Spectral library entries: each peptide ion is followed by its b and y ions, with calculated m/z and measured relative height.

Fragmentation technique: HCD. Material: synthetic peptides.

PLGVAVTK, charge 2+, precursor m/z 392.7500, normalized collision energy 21
147.113=7 y(1)
211.144=38 b(2)
248.160=9 y(2)
268.166=4 b(3)
344.224=1 y(7) 2+
347.229=2 y(3)
367.234=5 b(4)
418.266=7 y(4)
438.271=4 b(5)
517.334=3 y(5)
537.340=4 b(6)
574.356=100 y(6)
638.387=2 b(7)
687.440=37 y(7)

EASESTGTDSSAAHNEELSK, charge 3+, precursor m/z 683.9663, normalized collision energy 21
147.113=1 y(1)
201.087=13 b(2)
234.145=2 y(2)
288.119=4 b(3)
417.162=3 b(4)
499.749=1 y(9) 2+
504.194=2 b(5)
543.265=2 y(10) 2+
586.781=4 y(11) 2+
644.294=10 y(12) 2+
694.818=14 y(13) 2+
719.357=1 y(6)
723.329=79 y(14) 2+
773.853=71 y(15) 2+
817.369=100 y(16) 2+
881.890=16 y(17) 2+
925.406=52 y(18) 2+
927.453=2 y(8)
960.924=3 y(19) 2+

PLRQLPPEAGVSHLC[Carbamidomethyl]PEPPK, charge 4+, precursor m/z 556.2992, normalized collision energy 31
147.113=35 y(1)
171.113=9 y(3) 2+
211.144=9 b(2)
244.166=29 y(2)
248.156=6 b(4) 2+
304.698=53 b(5) 2+
341.218=92 y(3)
353.224=79 b(6) 2+
367.245=7 b(3)
401.750=16 b(7) 2+
466.272=14 b(8) 2+
489.247=7 y(8) 2+
495.304=16 b(4)
501.790=7 b(9) 2+
506.585=11 y(14) 3+
532.763=7 y(9) 2+
538.936=62 y(15) 3+
567.314=23 y(5)
608.388=90 b(5)
610.808=21 y(11) 2+
627.993=9 b(17) 3+
646.327=41 y(12) 2+
660.344=19 b(18) 3+
671.351=8 y(18) 3+
709.046=8 y(19) 3+
710.848=23 y(13) 2+
727.344=18 y(6)
759.375=100 y(14) 2+
807.901=24 y(15) 2+
840.428=9 y(7)

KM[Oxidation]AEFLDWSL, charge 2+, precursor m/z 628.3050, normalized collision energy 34
132.102=32 y(1)
219.134=74 y(2)
276.138=6 b(2)
347.175=3 b(3)
368.689=1 b(6) 2+
405.213=5 y(3)
476.217=12 b(4)
519.242=4 b(8) 2+
562.758=2 b(9) 2+
623.286=29 b(5)
736.370=28 b(6)
851.397=100 b(7)
1037.476=18 b(8)
1124.508=4 b(9)

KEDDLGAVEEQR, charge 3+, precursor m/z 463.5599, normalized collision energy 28
175.119=10 y(1)
301.145=5 b(5) 2+
303.178=21 y(2)
329.656=5 b(6) 2+
330.669=15 y(5) 2+
365.174=4 b(7) 2+
366.188=7 y(6) 2+
432.220=32 y(3)
488.199=17 b(4)
561.263=100 y(4)
601.283=7 b(5)
658.304=33 b(6)
660.331=33 y(5)
729.341=78 b(7)
731.368=10 y(6)
788.390=9 y(7)
828.410=13 b(8)

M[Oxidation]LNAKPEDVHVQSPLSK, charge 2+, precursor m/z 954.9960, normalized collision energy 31
147.113=1 y(1)
234.145=13 y(2)
261.127=46 b(2)
347.229=2 y(3)
375.170=30 b(3)
444.282=45 y(4)
446.207=37 b(4)
531.314=23 y(5)
574.302=6 b(5)
576.279=8 b(10) 2+
625.814=4 b(11) 2+
659.372=21 y(6)
668.349=6 y(12) 2+
689.843=5 b(12) 2+
732.396=7 y(13) 2+
733.359=8 b(13) 2+
758.441=15 y(7)
767.915=2 y(14) 2+
781.885=1 b(14) 2+
800.397=2 b(7)
824.936=9 y(15) 2+
838.427=2 b(15) 2+
881.478=4 y(16) 2+
895.500=13 y(8)
915.424=8 b(8)
994.568=15 y(9)
1014.492=5 b(9)
1109.595=5 y(10)
1151.551=5 b(10)
1238.638=3 y(11)
1250.620=5 b(11)
1335.690=100 y(12)
1378.678=5 b(12)
1463.785=11 y(13)
1534.822=4 y(14)
1648.865=4 y(15)

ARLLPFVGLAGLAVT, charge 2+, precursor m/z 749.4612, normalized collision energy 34
120.066=5 y(1)
219.134=14 y(2)
228.146=3 b(2)
290.171=1 y(3)
341.230=5 b(3)
399.255=6 b(7) 2+
427.766=41 b(8) 2+
454.314=19 b(4)
484.308=40 b(9) 2+
519.827=31 b(10) 2+
548.337=31 b(11) 2+
604.879=2 b(12) 2+
640.398=1 b(13) 2+
698.435=13 b(6)
797.503=17 b(7)
854.525=70 b(8)
967.609=17 b(9)
1038.646=12 b(10)
1095.667=100 b(11)
1208.751=13 b(12)
1279.788=25 b(13)

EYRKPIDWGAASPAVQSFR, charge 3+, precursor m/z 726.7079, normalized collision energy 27
175.119=6 y(1)
402.722=37 y(7) 2+
409.219=6 y(3)
446.238=13 y(8) 2+
449.214=3 b(3)
451.740=8 b(7) 2+
537.278=10 y(4)
544.780=10 b(8) 2+
545.786=3 y(11) 2+
573.291=7 b(9) 2+
577.309=5 b(4)
608.809=16 b(10) 2+
636.346=10 y(5)
638.825=4 y(12) 2+
644.328=26 b(11) 2+
674.362=3 b(5)
687.844=36 b(12) 2+
707.383=12 y(6)
771.889=2 b(14) 2+
787.446=6 b(6)
804.436=100 y(7)
821.423=3 b(15) 2+
885.452=3 b(16) 2+
891.468=47 y(8)
902.473=9 b(7)
962.505=35 y(9)
1033.542=11 y(10)
1088.552=4 b(8)
1090.564=18 y(11)
1276.643=8 y(12)
1287.648=3 b(11)
1374.680=5 b(12)
1391.670=3 y(13)

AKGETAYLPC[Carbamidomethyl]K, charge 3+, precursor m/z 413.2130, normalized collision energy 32
147.113=10 y(1)
200.139=5 b(2)
202.602=7 y(3) 2+
244.129=1 b(5) 2+
257.161=1 b(3)
259.144=1 y(4) 2+
307.143=36 y(2)
404.196=100 y(3)
487.251=9 b(5)
517.280=13 y(4)
558.288=15 b(6)
680.344=5 y(5)
721.352=10 b(7)
751.381=1 y(6)
834.436=1 b(8)

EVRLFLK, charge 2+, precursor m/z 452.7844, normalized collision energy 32
147.113=61 y(1)
229.118=1 b(2)
249.655=1 b(4) 2+
260.197=15 y(2)
323.190=2 b(5) 2+
385.219=14 b(3)
388.263=17 y(6) 2+
407.265=4 y(3)
498.303=20 b(4)
520.349=4 y(4)
645.372=100 b(5)
676.450=8 y(5)
758.456=60 b(6)

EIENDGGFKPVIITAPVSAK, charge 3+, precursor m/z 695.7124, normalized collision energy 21
147.113=5 y(1)
243.134=71 b(2)
337.198=5 y(7) 2+
372.177=15 b(3)
393.740=18 y(8) 2+
450.282=4 y(9) 2+
486.219=5 b(4)
495.730=3 b(9) 2+
501.303=35 y(5)
548.342=28 y(11) 2+
572.340=32 y(6)
593.791=17 b(11) 2+
601.246=11 b(5)
612.390=7 y(12) 2+
650.333=33 b(12) 2+
673.388=93 y(7)
706.875=28 b(13) 2+
714.435=9 y(14) 2+
742.945=35 y(15) 2+
757.398=10 b(14) 2+
786.472=53 y(8)
792.917=5 b(15) 2+
800.459=20 y(16) 2+
857.480=30 y(17) 2+
862.358=7 b(8)
899.556=16 y(9)
922.002=100 y(18) 2+
990.453=12 b(9)
1095.677=9 y(11)
1186.574=9 b(11)
1299.658=12 b(12)

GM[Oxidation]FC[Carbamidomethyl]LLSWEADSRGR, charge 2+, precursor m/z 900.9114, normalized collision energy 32
175.119=13 y(1)
205.064=13 b(2)
232.140=12 y(2)
352.133=4 b(3)
475.274=100 y(4)
512.163=3 b(4)
532.249=4 y(9) 2+
588.791=8 y(10) 2+
590.300=5 y(5)
625.247=5 b(5)
645.333=4 y(11) 2+
661.338=19 y(6)
725.349=9 y(12) 2+
738.331=4 b(6)
790.380=12 y(7)
798.883=20 y(13) 2+
976.460=5 y(8)
1063.492=12 y(9)
1176.576=11 y(10)
1289.660=4 y(11)

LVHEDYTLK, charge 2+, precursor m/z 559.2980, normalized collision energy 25
147.113=5 y(1)
213.160=5 b(2)
260.197=2 y(2)
350.219=7 b(3)
361.245=1 y(3)
429.703=1 b(7) 2+
453.222=100 y(7) 2+
479.261=1 b(4)
502.756=12 y(8) 2+
524.308=3 y(4)
594.288=2 b(5)
639.335=3 y(5)
757.352=1 b(6)
768.377=10 y(6)
858.399=2 b(7)
905.436=15 y(7)
971.483=1 b(8)
1004.505=1 y(8)

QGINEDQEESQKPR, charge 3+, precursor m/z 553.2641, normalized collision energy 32
175.119=15 y(1)
186.087=25 b(2)
272.172=90 y(2)
299.171=17 b(3)
308.182=22 y(5) 2+
372.704=15 y(6) 2+
400.267=37 y(3)
437.225=26 y(7) 2+
501.254=53 y(8) 2+
528.325=29 y(4)
542.257=24 b(5)
558.768=100 y(9) 2+
615.357=59 y(5)
623.289=42 y(10) 2+
680.310=65 y(11) 2+
744.400=50 y(6)
765.363=27 y(13) 2+
873.442=65 y(7)
1001.501=10 y(8)
1116.528=18 y(9)